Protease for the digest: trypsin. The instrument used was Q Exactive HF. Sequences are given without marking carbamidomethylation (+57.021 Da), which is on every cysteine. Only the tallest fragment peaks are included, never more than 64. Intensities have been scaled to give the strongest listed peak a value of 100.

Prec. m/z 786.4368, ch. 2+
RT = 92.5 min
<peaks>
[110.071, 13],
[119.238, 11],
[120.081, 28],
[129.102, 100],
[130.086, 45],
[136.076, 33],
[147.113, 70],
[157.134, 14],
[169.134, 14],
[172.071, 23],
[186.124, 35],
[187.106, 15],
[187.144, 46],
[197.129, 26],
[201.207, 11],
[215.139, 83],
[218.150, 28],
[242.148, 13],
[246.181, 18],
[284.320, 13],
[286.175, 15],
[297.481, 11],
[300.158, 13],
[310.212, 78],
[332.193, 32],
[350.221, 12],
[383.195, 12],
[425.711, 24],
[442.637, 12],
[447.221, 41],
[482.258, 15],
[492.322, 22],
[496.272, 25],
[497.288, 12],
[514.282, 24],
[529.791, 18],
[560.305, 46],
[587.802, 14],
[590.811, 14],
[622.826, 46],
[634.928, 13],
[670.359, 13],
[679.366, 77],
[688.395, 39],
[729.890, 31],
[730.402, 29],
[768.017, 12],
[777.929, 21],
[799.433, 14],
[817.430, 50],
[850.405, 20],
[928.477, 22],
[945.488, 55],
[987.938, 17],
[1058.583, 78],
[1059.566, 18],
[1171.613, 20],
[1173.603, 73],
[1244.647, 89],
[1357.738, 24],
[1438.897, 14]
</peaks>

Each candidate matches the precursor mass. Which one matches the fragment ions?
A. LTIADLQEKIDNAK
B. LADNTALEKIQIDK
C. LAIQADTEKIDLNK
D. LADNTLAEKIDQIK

A; LTIADLQEKIDNAK.

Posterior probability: 99%
Annotated peaks:
- 129.10: y1-H2O
- 130.09: y1-NH3
- 147.11: y1
- 187.14: a2
- 197.13: b2-H2O
- 215.14: b2
- 218.15: y2
- 242.15: int. LQ
- 286.18: int. TIA
- 310.21: b3-H2O
- 332.19: y3
- 447.22: y4
- 496.27: b5-H2O
- 514.28: b5
- 529.79: y9^2
- 560.31: y5
- 622.83: y11^2
- 670.36: y12-H2O^2
- 679.37: y12^2
- 688.40: y6
- 729.89: y13^2
- 777.93: parent-NH3^2
- 799.43: y7-H2O
- 817.43: y7
- 928.48: y8-NH3
- 945.49: y8
- 1058.58: y9
- 1173.60: y10
- 1244.65: y11
- 1357.74: y12